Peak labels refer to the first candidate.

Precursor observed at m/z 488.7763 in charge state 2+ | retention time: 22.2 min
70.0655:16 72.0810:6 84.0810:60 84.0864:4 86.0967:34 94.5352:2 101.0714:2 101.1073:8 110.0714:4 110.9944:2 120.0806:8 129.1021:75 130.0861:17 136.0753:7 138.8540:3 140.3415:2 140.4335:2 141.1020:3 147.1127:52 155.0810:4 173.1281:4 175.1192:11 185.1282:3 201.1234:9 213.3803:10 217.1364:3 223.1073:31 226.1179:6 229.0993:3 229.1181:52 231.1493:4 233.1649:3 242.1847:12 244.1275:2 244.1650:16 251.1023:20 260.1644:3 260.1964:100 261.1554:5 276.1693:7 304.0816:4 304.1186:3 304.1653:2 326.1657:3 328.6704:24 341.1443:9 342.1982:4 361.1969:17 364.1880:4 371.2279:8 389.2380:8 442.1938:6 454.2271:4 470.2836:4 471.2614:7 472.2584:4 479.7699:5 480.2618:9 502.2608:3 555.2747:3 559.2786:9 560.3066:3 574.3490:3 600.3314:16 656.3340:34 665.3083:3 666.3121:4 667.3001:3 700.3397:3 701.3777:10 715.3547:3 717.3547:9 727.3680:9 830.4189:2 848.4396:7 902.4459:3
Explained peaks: imm(P) at 70.0655 | imm(K-17) at 84.0810 | imm(L/I) at 86.0967 | imm(Q) at 101.0714 | a(1) at 101.1073 | imm(F) at 120.0806 | y(1)-18 at 129.1021 | y(1)-17 at 130.0861 | y(1) at 147.1127 | y(2)-18 at 242.1847 | y(2) at 260.1964 | b(2) at 276.1693 | int(PQD) at 341.1443 | int(TPQD) at 442.1938 | int(PQDI) at 454.2271 | p-18^2 at 479.7699 | p-17^2 at 480.2618 | y(5) at 600.3314 | y(6) at 701.3777 | b(6) at 717.3547 | y(7) at 848.4396
Sequence: KFTPQDIK
Confidence: almost certain, 98%
Mods: none; Monoisotopic mass: 975.5389 Da; Intensity explained: 54%; Bonds covered: 5 of 7; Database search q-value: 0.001; Precursor neutral mass: 975.538 Da; Stretches of unproven order: P4-D6
Apparently also in the isolation window: SYAPGTPER (2+), giving y(1) at 175.1192 | b(2) at 251.1023 | y(4) at 502.2608 | y(5) at 559.2786 | y(6) at 656.3340 | y(7) at 727.3680

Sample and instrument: The sample was prepared from Maribacter sp. MAR_2009_72. Sample details: strain: MAR_2009_72 (DSM 29384); material: cells; medium: HaHa_100V with 0.3 g/L casamino acids; treatment: galactose; dose: 2 g/L; time: harvest at OD600 0.25. Proteins were subjected to digestion with trypsin. Run on Q Exactive HF, fragmented with HCD.